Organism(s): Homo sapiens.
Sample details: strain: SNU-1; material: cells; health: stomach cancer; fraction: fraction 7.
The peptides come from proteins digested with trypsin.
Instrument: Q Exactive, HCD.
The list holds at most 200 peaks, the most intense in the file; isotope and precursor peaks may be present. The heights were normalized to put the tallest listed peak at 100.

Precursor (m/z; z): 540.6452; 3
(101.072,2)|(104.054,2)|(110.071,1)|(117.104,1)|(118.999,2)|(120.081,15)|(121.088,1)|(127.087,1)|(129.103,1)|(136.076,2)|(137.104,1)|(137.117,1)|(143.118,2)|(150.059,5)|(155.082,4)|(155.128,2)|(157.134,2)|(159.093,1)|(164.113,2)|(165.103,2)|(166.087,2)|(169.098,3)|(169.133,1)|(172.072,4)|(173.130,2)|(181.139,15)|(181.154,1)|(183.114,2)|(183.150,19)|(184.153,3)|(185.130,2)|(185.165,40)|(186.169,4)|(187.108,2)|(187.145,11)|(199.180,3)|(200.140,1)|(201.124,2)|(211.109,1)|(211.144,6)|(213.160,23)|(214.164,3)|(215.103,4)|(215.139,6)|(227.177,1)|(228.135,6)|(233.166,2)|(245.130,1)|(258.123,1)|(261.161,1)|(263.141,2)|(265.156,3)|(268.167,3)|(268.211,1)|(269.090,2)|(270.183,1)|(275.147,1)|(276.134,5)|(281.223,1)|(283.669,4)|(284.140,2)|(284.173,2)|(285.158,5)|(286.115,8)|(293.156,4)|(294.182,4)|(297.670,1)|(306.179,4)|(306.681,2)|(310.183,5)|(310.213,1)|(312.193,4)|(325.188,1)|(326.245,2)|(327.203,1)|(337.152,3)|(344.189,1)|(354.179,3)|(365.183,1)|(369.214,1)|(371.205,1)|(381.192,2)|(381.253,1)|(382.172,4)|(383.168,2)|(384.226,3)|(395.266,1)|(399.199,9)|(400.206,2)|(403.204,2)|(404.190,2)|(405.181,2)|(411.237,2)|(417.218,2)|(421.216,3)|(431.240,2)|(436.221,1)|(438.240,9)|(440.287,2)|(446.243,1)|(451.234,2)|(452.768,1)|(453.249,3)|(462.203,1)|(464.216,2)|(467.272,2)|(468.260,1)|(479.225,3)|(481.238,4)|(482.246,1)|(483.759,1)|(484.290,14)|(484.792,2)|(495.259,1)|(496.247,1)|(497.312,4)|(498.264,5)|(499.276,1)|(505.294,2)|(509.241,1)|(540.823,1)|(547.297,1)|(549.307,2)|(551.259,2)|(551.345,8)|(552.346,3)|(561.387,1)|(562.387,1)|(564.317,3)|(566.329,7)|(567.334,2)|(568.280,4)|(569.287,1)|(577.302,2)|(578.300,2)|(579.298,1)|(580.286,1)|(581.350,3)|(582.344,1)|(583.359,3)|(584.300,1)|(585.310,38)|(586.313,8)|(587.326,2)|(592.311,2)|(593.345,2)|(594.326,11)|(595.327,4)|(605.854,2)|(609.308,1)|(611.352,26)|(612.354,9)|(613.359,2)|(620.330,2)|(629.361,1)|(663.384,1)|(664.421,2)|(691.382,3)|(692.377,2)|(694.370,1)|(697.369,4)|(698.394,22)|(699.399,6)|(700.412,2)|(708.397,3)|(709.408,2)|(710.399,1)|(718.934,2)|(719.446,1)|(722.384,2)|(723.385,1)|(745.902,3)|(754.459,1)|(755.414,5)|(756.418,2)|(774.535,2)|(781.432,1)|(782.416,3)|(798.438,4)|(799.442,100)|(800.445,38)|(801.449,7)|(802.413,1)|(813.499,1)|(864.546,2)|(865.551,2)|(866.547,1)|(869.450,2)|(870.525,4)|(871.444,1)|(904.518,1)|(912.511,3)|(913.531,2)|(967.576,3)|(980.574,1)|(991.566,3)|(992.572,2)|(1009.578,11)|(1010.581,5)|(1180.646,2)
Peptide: LVINGNPITIFQER(+6) (confidence 0.99)
Precursor mass error: -0.0 ppm
Share of listed intensity explained: 66%
Bonds covered: 12 of 13
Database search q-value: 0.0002
Protein: Glyceraldehyde-3-phosphate dehydrogenase (GAPDH, P04406)
Organism: Homo sapiens
Neutral mass: 1618.914 Da
Marked peaks: 101.072 (imm. Q); 120.081 (imm. F); 164.113 (y1-NH3); 172.072 (int. NG); 181.139 (y1); 183.150 (int. PI-CO); 184.153 (int. PI-CO iso1); 185.165 (a2); 186.169 (a2 iso1); 187.145 (int. IT-CO); 200.140 (int. IN-CO); 211.109 (y3-NH3 2+); 211.144 (int. PI); 213.160 (b2); 214.164 (b2 iso1); 215.139 (int. IT); 228.135 (int. IN); 233.166 (int. IF-CO); 261.161 (int. IF); 276.134 (int. FQ); 285.158 (int. ING); 286.115 (int. NGN); 293.156 (y4 2+); 294.182 (int. PIT-H2O); 310.183 (y2); 312.193 (int. PIT); 325.188 (int. NPI); 326.245 (b3); 327.203 (int. VIN); 383.168 (int. NGNP); 384.226 (int. VING); 399.199 (int. INGN); 400.206 (int. INGN iso1); 421.216 (y3-NH3); 438.240 (y3); 440.287 (b4); 497.312 (b5); 505.294 (y8 2+); 568.280 (y4-NH3); 569.287 (y4-NH3 iso1); 583.359 (a6); 585.310 (y4); 586.313 (y4 iso1); 593.345 (b6-H2O); 594.326 (b6-NH3); 595.327 (b6-NH3 iso1); 611.352 (b6); 612.354 (b6 iso1); 613.359 (b6 iso2); 691.382 (b7-NH3); 698.394 (y5); 699.399 (y5 iso1); 708.397 (b7); 781.432 (y6-H2O); 782.416 (y6-NH3); 799.442 (y6); 800.445 (y6 iso1); 801.449 (y6 iso2); 904.518 (b9-H2O); 991.566 (y8-H2O); 992.572 (y8-H2O iso1); 1009.578 (y8); 1010.581 (y8 iso1); 1180.646 (y10)